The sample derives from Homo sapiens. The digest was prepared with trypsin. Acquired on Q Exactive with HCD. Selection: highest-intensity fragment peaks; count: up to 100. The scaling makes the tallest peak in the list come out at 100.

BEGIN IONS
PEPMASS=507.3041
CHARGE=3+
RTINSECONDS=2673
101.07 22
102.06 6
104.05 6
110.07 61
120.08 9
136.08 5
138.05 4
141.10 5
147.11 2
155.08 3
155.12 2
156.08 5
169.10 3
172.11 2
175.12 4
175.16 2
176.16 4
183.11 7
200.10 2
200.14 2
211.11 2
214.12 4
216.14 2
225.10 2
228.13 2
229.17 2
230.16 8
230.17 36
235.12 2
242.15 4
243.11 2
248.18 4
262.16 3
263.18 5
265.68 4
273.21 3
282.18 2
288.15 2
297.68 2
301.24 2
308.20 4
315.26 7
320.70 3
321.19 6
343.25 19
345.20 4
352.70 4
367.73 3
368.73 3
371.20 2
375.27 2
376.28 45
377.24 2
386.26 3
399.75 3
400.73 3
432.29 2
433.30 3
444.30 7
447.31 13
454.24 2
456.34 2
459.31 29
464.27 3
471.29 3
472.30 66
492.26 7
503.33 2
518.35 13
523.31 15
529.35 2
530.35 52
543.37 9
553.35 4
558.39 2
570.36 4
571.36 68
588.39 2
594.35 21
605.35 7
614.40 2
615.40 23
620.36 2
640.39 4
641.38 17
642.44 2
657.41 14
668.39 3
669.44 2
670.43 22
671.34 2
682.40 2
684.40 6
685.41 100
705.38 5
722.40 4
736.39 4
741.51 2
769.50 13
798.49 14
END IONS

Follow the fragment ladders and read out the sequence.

The neutral mass of the precursor (m/z 507.3041, 3+) is 1518.890 Da.

y ladder as read from the C-terminus, with water plus a proton (19.018) as the base:
y1 376.28: +357.26 = K(+229.16)
y2 523.31: +147.03 = M(+15.99)
y3 594.35: +71.04 = A
y4 722.40: +128.05 = Q
MH+ minus the last y ion: 797.50 = an unread stretch

b ions, from the N-terminus, starting at a proton (1.007):
b1 343.25: +342.24 = L/I with the terminal +229.16
b2 472.30: +129.05 = E
b3 571.36: +99.06 = V
b4 685.41: +114.05 = N
b5 798.49: +113.08 = L/I

Match: (tmt)-LEVNLQAM(ox)K(tmt), calculated mass 1518.885 Da. The mass differences alone cannot distinguish L from I.

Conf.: 0.99
Matched peaks: 101.07 = Q immonium, 102.06 = E immonium, 104.05 = M immonium, 172.11 = internal-QA-CO, 200.10 = internal-QA, 200.14 = internal-NL-CO, 214.12 = internal-VN, 228.13 = internal-NL, 230.16 = y2-CH4SO^2+, 230.17 = tag ion, 242.15 = internal-LQ, 262.16 = y2^2+, 265.68 = y3-CH4SO^2+, 297.68 = y3^2+, 315.26 = a1, 343.25 = b1, 376.28 = y1, 444.30 = a2, 459.31 = y2-CH4SO, 472.30 = b2, 523.31 = y2, 530.35 = y3-CH4SO, 543.37 = a3, 553.35 = b3-H2O, 571.36 = b3, 594.35 = y3, 657.41 = a4, 668.39 = b4-NH3, 685.41 = b4, 705.38 = y4-NH3, 722.40 = y4, 798.49 = b5